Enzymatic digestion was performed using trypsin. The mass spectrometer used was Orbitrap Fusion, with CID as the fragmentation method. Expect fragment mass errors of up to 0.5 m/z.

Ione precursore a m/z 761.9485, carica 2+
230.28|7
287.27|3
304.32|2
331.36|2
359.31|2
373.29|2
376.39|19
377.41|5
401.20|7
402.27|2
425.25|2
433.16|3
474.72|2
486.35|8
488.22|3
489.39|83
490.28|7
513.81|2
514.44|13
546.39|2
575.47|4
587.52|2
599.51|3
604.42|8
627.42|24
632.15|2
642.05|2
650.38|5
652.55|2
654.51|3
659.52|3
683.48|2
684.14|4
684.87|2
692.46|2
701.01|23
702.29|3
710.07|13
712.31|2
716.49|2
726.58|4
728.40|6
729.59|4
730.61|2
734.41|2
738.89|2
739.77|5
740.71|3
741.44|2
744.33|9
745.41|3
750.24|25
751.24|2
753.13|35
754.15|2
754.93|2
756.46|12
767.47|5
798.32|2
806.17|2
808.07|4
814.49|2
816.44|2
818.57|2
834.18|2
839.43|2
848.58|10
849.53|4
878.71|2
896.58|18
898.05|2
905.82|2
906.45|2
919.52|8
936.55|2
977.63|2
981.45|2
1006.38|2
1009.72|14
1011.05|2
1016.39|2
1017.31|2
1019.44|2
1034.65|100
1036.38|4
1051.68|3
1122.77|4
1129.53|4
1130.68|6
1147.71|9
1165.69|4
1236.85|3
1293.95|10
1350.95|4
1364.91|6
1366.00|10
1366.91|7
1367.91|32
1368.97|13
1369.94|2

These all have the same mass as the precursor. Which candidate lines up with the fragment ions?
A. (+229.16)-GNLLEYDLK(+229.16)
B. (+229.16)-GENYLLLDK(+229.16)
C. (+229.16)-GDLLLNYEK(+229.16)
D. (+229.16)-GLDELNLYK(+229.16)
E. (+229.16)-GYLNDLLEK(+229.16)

(+229.16)-GNLLEYDLK(+229.16), option A. Ion types: b and y; matched: 16 for A, 8 for B, 6 for C, 5 for D and 5 for E.

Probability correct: 99%
Annotation: 1034.65 b7, 489.39 y2, 753.13 precursor-H2O(2+), 627.42 b4, 376.39 y1, 896.58 y5, 1009.72 y6, 514.44 b3, 756.46 b5, 1147.71 b8, 486.35 a3, 919.52 b6, 604.42 y3, 490.28 y2 13C, 401.20 b2, 1130.68 b8-NH3, 377.41 y1 13C, 767.47 y4, 1122.77 y7, 599.51 a4, 1236.85 y8, 287.27 b1, 373.29 a2, 359.31 y1-NH3, 402.27 b2 13C